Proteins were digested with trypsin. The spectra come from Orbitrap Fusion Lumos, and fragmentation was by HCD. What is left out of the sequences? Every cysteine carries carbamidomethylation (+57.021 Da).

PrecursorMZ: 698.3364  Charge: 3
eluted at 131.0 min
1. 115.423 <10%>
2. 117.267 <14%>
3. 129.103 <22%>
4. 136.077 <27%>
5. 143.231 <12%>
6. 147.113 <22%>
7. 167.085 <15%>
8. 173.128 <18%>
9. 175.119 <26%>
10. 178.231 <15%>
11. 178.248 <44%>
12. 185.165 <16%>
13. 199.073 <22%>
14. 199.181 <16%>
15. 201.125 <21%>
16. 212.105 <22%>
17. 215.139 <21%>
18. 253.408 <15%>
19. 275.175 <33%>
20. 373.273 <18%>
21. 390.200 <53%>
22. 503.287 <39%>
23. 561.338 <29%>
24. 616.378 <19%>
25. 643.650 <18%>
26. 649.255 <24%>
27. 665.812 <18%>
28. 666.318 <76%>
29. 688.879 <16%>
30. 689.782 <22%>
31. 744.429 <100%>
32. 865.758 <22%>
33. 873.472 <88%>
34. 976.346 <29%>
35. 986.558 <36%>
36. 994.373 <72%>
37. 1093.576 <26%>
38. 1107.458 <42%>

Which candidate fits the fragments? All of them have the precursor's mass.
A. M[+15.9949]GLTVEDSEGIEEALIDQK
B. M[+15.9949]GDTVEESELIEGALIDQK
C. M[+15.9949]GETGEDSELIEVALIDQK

The answer is M[+15.9949]GDTVEESELIEGALIDQK, option B.

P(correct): 99%
Peak labels:
* 147.113 = y1
* 275.175 = y2
* 390.200 = y3
* 503.287 = y4
* 744.429 = y7
* 873.472 = y8
* 986.558 = y9
* 649.255 = b6
* 994.373 = b9
* 1107.458 = b10
* 129.103 = y1-H2O
* 173.128 = int TV-CO
* 201.125 = int TV